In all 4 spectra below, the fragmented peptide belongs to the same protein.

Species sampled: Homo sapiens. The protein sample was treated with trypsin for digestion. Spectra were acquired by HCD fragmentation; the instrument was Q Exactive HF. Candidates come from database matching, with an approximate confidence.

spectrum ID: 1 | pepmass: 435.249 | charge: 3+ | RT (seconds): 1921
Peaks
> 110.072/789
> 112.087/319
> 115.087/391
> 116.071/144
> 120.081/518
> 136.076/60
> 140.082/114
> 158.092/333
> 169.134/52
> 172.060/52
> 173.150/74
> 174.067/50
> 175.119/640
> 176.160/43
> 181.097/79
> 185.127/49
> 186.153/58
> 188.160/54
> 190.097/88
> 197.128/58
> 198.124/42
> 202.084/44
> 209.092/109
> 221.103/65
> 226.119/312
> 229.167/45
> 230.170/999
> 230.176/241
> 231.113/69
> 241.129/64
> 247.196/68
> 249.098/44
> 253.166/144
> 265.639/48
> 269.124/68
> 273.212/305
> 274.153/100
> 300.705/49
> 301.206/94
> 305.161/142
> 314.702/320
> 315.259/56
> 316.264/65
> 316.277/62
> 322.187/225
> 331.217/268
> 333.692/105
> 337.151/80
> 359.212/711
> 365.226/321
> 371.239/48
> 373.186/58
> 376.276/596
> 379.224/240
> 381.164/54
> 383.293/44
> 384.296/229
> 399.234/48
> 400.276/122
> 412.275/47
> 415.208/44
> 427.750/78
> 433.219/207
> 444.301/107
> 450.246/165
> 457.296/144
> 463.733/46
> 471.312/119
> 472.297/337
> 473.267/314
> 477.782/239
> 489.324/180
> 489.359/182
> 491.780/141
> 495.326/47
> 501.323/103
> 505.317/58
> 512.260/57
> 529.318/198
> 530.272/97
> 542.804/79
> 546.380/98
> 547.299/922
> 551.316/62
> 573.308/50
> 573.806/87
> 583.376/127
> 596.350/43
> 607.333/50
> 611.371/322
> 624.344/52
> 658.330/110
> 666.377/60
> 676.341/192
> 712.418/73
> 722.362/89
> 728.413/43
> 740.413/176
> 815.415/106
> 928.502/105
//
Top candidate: (tmt)-ELREPQFR
Confidence in the match: near certain, 99%
What each peak is:
175.12  y1
322.19  y2
450.25  y3
547.30  y4
274.15  y4++
676.34  y5
226.12  y5+++
473.27  y7++
359.21  b1
472.30  b2
314.70  b3++
379.22  b4++
427.75  b5++
491.78  b6++
158.09  y1-NH3
305.16  y2-NH3
433.22  y3-NH3
530.27  y4-NH3
265.64  y4-NH3++
658.33  y5-H2O
815.42  y6-NH3
928.50  y7-NH3
611.37  b3-NH3
740.41  b4-NH3
331.22  a1
444.30  a2
373.19  internal PQF
399.23  internal LRE
112.09  Imm-R-NH3
120.08  Imm-F
230.17  cleaved tag

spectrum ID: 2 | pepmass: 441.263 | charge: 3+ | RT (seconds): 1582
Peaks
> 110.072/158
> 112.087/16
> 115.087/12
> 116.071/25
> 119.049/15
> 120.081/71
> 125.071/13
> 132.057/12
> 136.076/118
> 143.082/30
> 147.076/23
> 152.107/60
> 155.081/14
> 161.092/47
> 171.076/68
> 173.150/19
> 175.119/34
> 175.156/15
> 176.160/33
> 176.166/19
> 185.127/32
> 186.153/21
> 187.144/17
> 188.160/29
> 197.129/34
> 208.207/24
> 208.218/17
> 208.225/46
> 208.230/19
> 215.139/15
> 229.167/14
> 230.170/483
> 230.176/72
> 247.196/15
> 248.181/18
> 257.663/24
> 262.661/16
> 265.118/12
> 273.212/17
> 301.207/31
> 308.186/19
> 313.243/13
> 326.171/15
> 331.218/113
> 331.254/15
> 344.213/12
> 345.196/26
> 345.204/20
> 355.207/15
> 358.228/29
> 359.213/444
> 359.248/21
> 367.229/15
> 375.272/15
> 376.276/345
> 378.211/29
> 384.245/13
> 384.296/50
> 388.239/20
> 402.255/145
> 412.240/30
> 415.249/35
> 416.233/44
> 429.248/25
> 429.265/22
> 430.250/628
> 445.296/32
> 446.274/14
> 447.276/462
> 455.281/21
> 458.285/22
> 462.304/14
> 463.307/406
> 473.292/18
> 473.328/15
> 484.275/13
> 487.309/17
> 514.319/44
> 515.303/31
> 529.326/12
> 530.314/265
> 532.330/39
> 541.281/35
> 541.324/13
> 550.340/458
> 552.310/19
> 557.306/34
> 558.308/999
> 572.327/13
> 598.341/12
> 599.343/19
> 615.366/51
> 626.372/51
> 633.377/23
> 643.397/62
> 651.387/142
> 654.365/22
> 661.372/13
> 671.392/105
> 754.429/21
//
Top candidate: (tmt)-EAQLTSSK(tmt)
Confidence in the match: near certain, 99%
What each peak is:
376.28  y1
463.31  y2
550.34  y3
651.39  y4
359.21  b1
430.25  b2
558.31  b3
671.39  b4
359.25  y1-NH3
445.30  y2-H2O
532.33  y3-H2O
633.38  y4-H2O
412.24  b2-H2O
541.28  b3-NH3
654.37  b4-NH3
754.43  b5-H2O
331.22  a1
402.26  a2
530.31  a3
643.40  a4
187.14  internal LT-CO
197.13  internal LT-H2O
215.14  internal LT
230.17  cleaved tag

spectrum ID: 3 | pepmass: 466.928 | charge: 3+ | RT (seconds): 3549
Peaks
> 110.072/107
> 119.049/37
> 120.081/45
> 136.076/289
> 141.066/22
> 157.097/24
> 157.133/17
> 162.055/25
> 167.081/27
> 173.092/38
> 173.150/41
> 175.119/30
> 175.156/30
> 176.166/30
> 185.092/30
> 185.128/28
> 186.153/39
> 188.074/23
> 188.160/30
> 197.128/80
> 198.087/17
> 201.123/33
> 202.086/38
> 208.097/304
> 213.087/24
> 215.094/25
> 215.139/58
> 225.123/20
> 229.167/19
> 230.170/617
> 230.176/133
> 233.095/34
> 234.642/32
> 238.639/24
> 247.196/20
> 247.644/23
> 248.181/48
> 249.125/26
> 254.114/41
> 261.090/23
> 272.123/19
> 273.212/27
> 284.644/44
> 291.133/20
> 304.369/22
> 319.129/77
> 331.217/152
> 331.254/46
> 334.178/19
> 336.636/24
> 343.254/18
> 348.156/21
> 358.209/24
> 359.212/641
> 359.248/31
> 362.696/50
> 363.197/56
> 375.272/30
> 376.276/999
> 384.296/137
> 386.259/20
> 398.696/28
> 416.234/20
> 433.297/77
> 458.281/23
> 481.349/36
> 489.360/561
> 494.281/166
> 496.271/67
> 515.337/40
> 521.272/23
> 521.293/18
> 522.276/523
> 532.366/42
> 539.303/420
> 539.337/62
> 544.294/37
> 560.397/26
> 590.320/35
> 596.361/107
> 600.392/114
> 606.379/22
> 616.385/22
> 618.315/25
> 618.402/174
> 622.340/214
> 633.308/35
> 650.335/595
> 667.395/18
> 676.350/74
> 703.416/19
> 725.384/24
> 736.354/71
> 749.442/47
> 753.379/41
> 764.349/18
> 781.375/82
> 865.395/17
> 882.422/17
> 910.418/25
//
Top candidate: (tmt)-EYQMELK(tmt)
Confidence in the match: near certain, 99%
What each peak is:
376.28  y1
489.36  y2
618.40  y3
749.44  y4
359.21  b1
522.28  b2
650.34  b3
781.38  b4
910.42  b5
359.25  y1-NH3
600.39  y3-H2O
633.31  b3-NH3
764.35  b4-NH3
331.22  a1
494.28  a2
622.34  a3
753.38  a4
882.42  a5
233.10  internal ME-CO
261.09  internal ME
136.08  Imm-Y
230.17  cleaved tag

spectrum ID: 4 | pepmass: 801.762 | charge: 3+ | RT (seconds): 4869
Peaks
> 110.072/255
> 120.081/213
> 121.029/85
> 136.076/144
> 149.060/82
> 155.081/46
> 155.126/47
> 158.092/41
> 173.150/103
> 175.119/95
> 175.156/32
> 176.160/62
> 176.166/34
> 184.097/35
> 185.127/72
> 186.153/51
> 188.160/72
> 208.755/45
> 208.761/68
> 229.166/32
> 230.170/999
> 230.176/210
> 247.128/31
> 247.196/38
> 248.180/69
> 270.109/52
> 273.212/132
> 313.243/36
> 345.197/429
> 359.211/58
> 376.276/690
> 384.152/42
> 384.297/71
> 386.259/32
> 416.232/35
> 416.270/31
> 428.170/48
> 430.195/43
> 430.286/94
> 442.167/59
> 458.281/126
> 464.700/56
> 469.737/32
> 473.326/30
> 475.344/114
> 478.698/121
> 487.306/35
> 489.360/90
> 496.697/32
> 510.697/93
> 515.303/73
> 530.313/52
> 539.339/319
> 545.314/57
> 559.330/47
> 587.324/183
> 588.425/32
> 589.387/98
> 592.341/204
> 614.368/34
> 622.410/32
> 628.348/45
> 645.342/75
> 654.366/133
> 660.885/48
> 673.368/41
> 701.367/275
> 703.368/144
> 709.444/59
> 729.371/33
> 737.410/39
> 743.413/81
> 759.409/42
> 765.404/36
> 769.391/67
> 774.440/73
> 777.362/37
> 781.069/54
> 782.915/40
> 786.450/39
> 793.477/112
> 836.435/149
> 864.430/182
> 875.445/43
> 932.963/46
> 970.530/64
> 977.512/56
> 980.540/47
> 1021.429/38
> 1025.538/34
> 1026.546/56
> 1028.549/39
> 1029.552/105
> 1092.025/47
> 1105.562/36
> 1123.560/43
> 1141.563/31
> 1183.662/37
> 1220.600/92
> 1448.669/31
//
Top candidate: (tmt)-DIENYIQDGK(tmt)DDYK(tmt)
Confidence in the match: near certain, 99%
What each peak is:
376.28  y1
539.34  y2
654.37  y3
769.39  y4
1183.66  y6
592.34  y6++
345.20  b1
458.28  b2
587.32  b3
701.37  b4
864.43  b5
977.51  b6
1105.56  b7
1220.60  b8
932.96  b12++
430.29  a2
559.33  a3
673.37  a4
836.44  a5
530.31  internal DGK(tmt)
645.34  internal DGK(tmt)D
136.08  Imm-Y
230.17  cleaved tag

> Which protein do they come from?
DNA repair protein RAD50 (RAD50, Q92878).

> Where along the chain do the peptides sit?
EYQMELK (205-211), EAQLTSSK (231-238), DIENYIQDGKDDYK (960-973), ELREPQFR (1091-1098).

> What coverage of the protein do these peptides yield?
Covered residues: 37/1312 (3%).